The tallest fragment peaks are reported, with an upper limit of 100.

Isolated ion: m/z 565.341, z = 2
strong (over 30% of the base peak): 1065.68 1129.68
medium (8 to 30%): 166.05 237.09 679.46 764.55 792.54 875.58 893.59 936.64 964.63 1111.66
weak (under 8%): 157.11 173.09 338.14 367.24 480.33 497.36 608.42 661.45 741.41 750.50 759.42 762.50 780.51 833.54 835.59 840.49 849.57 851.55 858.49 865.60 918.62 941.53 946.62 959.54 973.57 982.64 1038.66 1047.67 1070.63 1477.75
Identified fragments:
- 166.05: y1 +M[Oxidation]
- 237.09: y2 +A
- 338.14: y3 +T
- 973.57: y9
- 367.24: b3 +RPL
- 480.33: b4 +L
- 608.42: b5 +K
- 679.46: b6 +A
- 792.54: b7 +I
- 893.59: b8 +T
- 964.63: b9 +A
- 173.09: y2-CH4SO
- 661.45: b6-H2O
- 875.58: b8-H2O
- 946.62: b9-H2O
- 764.55: a7
- 865.60: a8
- 936.64: a9
- 1129.68: precursor
Sequence: RPLLKAITAM[Oxidation] [high, 99%]
Intensity explained: 71%; Protein: Probable ATP-dependent RNA helicase DDX27 (DDX27, Q96GQ7); Position in protein: 196-205; Protein's organism: Homo sapiens; Measured neutral mass: 1128.667 Da; Residues whose order the peaks leave open: P2-L3

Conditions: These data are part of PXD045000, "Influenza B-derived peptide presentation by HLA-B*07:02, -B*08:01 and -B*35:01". Sample species: Homo sapiens. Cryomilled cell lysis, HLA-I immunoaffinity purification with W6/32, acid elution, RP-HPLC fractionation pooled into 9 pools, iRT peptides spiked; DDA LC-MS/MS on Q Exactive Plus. Recorded for this sample: strain: C1R.B*07:02; material: B-lymphoblastoid cells; genotype: transfected with HLA-B*07:02; treatment: uninfected; extract: HLA class I peptides immunopurified with W6/32 antibody; fraction: pool 2. These peptides were analyzed without prior protease digestion.